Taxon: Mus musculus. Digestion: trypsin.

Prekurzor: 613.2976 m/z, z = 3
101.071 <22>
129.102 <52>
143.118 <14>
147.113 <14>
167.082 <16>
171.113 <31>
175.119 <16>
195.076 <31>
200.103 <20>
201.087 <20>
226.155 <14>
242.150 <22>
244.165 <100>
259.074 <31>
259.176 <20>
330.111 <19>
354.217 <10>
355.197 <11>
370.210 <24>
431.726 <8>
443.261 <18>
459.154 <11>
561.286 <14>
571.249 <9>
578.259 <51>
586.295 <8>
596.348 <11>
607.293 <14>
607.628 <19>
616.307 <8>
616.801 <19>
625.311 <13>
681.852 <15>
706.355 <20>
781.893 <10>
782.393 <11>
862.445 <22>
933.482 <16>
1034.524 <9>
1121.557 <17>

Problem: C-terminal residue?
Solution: K = lysine.

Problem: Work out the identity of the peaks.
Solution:
147.113 → y(1)
578.259 → y(5)
706.355 → y(6)
862.445 → y(8)
431.726 → y(8)(2+)
933.482 → y(9)
1034.524 → y(10)
1121.557 → y(11)
561.286 → y(11)(2+)
625.311 → y(12)(2+)
681.852 → y(13)(2+)
781.893 → y(15)(2+)
129.102 → y(1)-18
616.307 → y(12)-18(2+)
616.801 → y(12)-17(2+)
259.074 → b(2)-17
330.111 → b(3)-17
459.154 → b(4)-17
571.249 → b(5)-18
101.071 → a(1)
607.293 → precursor-18(3+)
607.628 → precursor-17(3+)
201.087 → AE internal
226.155 → KP internal
242.150 → IQ internal
782.393 → y(15)(2+) 13C

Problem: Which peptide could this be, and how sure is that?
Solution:
- QM(+15.99)AEIQSTAGVKPSC(+57.02)SK (confidence 0.99)

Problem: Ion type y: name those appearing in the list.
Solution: y1, y5, y6, y8, y9, y10, y11, y12, y13 and y15.

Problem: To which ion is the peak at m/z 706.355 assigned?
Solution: m/z 706.355 represents y(6), namely the last 6 residues (KPSCSK), charge 1+.